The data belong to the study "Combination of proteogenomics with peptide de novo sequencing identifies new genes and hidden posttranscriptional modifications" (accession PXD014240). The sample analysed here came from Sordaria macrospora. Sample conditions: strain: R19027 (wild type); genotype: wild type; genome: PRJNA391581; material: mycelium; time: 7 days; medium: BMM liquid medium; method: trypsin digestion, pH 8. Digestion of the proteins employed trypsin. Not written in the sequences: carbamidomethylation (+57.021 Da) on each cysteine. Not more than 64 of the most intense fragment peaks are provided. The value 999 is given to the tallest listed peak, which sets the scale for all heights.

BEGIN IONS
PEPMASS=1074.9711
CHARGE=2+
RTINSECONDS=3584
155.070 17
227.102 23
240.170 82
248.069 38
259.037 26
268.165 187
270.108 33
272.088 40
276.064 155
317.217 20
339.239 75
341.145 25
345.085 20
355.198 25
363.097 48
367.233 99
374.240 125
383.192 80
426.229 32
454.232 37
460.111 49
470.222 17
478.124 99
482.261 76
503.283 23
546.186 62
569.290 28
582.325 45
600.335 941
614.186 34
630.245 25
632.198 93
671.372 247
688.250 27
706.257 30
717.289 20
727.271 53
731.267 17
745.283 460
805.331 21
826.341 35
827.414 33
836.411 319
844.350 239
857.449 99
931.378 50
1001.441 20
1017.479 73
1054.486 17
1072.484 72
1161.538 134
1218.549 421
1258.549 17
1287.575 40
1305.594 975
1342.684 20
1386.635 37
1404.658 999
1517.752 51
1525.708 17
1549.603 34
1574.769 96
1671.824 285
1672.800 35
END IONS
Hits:
* DCSDPGIVSGSGCWAPEGGIK 0.99
Modified residues: only the fixed ones | Chemical formula: C89H137N25O33S2 | Mass error: +1.1 ppm | Matched intensity: 90% | Backbone bonds with an ion: 16 of 20 | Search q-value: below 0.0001 | Protein: Uncharacterized protein (SMACR_03622, A0A8S9A2C8) | Residues: 115-135 | Organism: Sordaria macrospora | Precursor neutral mass: 2147.928 Da | Termini: one end was not made by the enzyme | Stretches of unproven order: D1-C2, S11-G12, G19-K21
Fragment assignments:
227.102 → internal PE
248.069 → a2
268.165 → internal PGI
270.108 → internal DPG
276.064 → b2
317.217 → y3
341.145 → internal PEGG
345.085 → b3-18
363.097 → b3
367.233 → internal PGIV
374.240 → y4
383.192 → internal DPGI
454.232 → internal PEGGI
460.111 → b4-18
478.124 → b4
503.283 → y5
582.325 → y6-18
600.335 → y6
614.186 → b6-18
632.198 → b6
671.372 → y7
717.289 → a7
727.271 → b7-18
745.283 → b7
826.341 → b8-18
827.414 → y17-18^2
836.411 → y17^2
844.350 → b8
857.449 → y8
931.378 → b9
1017.479 → y9
1161.538 → y11
1218.549 → y12
1287.575 → y13-18
1305.594 → y13
1386.635 → y14-18
1404.658 → y14
1517.752 → y15
1549.603 → b15
1574.769 → y16
1671.824 → y17